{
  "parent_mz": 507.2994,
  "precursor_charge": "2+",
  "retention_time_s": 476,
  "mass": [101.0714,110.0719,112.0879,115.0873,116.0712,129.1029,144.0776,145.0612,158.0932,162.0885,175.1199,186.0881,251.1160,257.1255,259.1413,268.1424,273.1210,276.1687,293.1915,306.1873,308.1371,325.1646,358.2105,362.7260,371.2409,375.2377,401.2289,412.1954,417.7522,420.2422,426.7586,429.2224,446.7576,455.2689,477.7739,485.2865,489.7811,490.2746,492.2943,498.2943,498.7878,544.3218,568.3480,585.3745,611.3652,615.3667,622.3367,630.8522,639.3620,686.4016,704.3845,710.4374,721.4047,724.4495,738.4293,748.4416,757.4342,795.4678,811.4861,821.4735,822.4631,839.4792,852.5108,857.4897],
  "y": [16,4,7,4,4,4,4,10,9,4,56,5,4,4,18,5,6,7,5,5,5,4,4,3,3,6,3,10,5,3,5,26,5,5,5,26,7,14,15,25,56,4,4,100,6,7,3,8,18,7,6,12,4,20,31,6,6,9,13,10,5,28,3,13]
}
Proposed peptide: SGQRPIVTR - 99%
PTMs: none
Theoretical neutral mass: 1012.5778 Da
Precursor error: +6.4 ppm
Protein's organism: Acididesulfobacillus acetoxydans
Identified fragments: [(175.12, "y(1)"), (276.17, "y(2)"), (375.24, "y(3)"), (585.37, "y(5)"), (293.19, "y(5)^2"), (371.24, "y(6)^2"), (145.06, "b(2)"), (273.12, "b(3)"), (429.22, "b(4)"), (639.36, "b(6)"), (738.43, "b(7)"), (839.48, "b(8)"), (420.24, "b(8)^2"), (158.09, "y(1)-17"), (259.14, "y(2)-17"), (358.21, "y(3)-17"), (568.35, "y(5)-17"), (724.45, "y(6)-17"), (362.73, "y(6)-17^2"), (852.51, "y(7)-17"), (426.76, "y(7)-17^2"), (455.27, "y(8)-17^2"), (412.20, "b(4)-17"), (622.34, "b(6)-17"), (721.40, "b(7)-17"), (821.47, "b(8)-18"), (401.23, "a(4)"), (611.37, "a(6)"), (710.44, "a(7)"), (811.49, "a(8)"), (498.29, "precursor-18^2"), (498.79, "precursor-17^2"), (186.09, "internal-GQ"), (101.07, "imm(Q)"), (112.09, "imm(R-17)")]

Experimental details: Material from Acididesulfobacillus acetoxydans was analysed. Sample details: strain: DSM 29876; material: cells; medium: anoxic basal medium with glycerol and yeast extract; time: mid-exponential phase; treatment: sulfate as electron acceptor (20 mM sulfate). Digested with trypsin. Data were collected with HCD fragmentation on Orbitrap Exploris 480.